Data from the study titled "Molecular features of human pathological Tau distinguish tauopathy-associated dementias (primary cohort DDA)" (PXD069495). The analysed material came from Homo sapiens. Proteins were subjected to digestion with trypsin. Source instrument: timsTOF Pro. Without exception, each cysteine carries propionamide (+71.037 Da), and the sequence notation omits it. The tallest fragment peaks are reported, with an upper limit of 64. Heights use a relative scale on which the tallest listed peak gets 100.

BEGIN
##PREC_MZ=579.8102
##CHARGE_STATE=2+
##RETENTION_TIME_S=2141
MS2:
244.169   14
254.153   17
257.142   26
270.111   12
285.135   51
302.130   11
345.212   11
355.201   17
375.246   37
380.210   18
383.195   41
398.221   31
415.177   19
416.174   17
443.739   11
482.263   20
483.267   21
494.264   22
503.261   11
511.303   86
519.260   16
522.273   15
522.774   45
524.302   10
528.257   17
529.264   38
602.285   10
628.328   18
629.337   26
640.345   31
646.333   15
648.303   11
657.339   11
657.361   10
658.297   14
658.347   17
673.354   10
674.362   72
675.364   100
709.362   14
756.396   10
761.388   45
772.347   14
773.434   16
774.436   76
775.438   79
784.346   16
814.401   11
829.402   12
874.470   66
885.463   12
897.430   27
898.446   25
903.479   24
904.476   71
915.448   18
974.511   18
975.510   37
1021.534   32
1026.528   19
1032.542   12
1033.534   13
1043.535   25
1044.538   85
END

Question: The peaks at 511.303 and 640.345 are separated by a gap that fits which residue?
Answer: Between the peaks lies a gap of 129.042, matching glutamate (E), for which the residue mass is 129.043.

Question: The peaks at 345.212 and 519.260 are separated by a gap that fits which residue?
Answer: Observed difference: 174.048. Matching residue: cysteine (C) with propionamide. Residue mass: 174.046.

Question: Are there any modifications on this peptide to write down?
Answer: No, nothing to report.

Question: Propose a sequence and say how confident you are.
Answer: HFLIECTPK
Probability correct: 0.99

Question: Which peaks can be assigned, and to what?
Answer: 244.169 = y2, 345.212 = y3, 519.260 = y4, 648.303 = y5, 761.388 = y6, 874.470 = y7, 1021.534 = y8, 285.135 = b2, 398.221 = b3, 511.303 = b4, 640.345 = b5, 814.401 = b6, 915.448 = b7, 380.210 = b3-H2O, 897.430 = b7-H2O, 257.142 = a2

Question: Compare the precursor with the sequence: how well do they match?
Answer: Error +13.4 ppm vs. calculated m/z 579.8024.